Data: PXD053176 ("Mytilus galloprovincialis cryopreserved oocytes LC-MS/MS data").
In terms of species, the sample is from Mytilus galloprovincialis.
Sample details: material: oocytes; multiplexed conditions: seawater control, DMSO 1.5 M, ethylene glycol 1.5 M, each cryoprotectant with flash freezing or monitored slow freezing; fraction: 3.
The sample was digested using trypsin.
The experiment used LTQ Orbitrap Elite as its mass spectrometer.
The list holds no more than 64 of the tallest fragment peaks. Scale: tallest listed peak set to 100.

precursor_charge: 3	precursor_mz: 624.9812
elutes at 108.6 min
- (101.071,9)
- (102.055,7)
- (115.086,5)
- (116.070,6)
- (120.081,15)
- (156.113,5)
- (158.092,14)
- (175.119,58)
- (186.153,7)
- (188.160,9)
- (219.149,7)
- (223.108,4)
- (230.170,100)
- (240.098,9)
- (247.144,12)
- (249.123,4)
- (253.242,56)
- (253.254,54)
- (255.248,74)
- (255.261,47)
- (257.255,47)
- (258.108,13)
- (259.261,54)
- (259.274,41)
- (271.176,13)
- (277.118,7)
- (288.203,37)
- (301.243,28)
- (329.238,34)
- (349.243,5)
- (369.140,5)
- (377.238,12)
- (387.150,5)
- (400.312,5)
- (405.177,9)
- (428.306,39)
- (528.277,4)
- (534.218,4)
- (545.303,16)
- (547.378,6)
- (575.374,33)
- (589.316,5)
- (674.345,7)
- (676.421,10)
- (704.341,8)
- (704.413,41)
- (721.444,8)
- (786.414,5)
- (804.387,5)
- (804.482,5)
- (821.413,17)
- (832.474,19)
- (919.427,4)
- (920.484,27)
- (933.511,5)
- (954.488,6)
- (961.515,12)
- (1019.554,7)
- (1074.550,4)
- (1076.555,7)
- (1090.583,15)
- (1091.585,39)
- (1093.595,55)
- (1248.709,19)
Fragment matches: 175.119 y1; 786.414 y8; 954.488 y10; 377.238 b1; 589.316 b3; 704.341 b4; 919.427 b6; 158.092 y1-NH3; 349.243 a1; 102.055 immonium E; 120.081 immonium F; 230.170 cleaved tag
Top candidate: (tmt)-FPDDTNPATGEIGGPR
Confidence: high, 90%
Bond coverage: 6 of 15 | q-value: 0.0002 | Source protein: Succinate dehydrogenase assembly factor 4, mitochondrial (MGAL_10B002024, A0A8B6H3P9) | Location: 84-99 | Species: Mytilus galloprovincialis | Measured neutral mass: 1871.922 Da
Another precursor seems to contribute: (tmt)-VVFEQELR, charge 2, m/z 624.86; its peaks: 288.203 y2; 428.306 b2; 545.303 y4; 575.374 b3; 674.345 y5; 704.413 b4; 821.413 y6; 832.474 b5; 920.484 y7; 961.515 b6